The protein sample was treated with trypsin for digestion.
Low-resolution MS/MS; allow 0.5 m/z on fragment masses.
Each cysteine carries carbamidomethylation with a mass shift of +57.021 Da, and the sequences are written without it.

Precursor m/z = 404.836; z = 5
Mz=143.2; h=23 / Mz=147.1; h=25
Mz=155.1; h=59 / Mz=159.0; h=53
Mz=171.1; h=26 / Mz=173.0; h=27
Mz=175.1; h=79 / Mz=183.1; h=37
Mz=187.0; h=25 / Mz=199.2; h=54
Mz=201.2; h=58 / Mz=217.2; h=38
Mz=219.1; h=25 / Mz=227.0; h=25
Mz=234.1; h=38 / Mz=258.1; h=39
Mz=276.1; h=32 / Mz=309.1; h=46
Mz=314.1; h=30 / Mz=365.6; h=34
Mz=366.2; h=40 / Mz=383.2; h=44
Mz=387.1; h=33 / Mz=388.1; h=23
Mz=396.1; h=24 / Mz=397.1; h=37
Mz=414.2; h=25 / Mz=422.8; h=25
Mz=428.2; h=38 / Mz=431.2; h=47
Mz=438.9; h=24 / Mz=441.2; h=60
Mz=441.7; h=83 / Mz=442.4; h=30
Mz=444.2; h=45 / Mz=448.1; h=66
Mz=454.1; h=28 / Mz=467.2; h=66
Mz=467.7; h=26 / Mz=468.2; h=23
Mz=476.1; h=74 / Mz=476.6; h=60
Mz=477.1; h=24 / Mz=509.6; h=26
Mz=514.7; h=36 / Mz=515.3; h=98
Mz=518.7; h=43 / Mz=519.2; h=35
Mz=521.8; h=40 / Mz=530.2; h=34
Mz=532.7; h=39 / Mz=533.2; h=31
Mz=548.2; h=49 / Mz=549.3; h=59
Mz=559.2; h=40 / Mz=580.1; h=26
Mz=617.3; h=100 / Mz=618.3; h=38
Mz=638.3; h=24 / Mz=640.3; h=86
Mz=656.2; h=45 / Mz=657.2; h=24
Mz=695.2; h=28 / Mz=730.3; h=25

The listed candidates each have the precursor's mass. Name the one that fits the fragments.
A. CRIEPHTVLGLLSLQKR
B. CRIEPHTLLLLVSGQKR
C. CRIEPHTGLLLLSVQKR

Answer: C

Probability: 0.99
Matched peaks: b2^2 159.0, y1 175.1, b6^2 397.1, y3-NH3 414.2, y3 431.2, b8-NH3^2 or b8-H2O^2 467.7, b8^2 476.1, y4 530.2, b9^2 532.7, b4 559.2, y5 617.3, y5 13C 618.3, b5-H2O 638.3, b5 656.2, b5 13C 657.2, y6 730.3